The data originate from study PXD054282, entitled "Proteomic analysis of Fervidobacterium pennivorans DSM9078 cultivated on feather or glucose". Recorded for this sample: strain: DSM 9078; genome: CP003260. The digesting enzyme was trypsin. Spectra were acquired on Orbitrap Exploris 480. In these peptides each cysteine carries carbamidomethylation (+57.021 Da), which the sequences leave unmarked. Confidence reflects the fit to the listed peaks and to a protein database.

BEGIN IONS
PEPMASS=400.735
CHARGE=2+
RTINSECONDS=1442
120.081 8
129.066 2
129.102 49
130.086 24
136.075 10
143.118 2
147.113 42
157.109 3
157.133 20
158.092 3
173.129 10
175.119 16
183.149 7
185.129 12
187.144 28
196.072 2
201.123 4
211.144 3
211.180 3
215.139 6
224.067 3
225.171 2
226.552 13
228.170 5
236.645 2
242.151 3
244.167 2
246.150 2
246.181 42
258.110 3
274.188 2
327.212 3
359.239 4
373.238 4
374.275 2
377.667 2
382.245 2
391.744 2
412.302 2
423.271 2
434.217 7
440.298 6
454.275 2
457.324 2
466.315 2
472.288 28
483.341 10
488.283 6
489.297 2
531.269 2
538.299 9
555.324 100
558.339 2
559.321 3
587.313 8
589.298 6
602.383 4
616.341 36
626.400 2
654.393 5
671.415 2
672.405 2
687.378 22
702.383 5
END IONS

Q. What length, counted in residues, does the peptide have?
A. The peptide has 8 residues.

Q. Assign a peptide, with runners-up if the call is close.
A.
1. LAGAEIAR - very high

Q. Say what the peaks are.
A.
mz,ion
616.34,y6
687.38,y7
157.13,a2
175.12,y1
185.13,b2
488.28,y4
359.24,y3
559.32,y5
158.09,y1-NH3
242.15,b3
258.11,internal GAE
157.11,y1-H2O

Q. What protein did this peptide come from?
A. Small ribosomal subunit protein uS3 (rpsC, H9UD91), residues 157 to 164.

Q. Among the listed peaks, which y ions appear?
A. y1, y3, y4, y5, y6 and y7.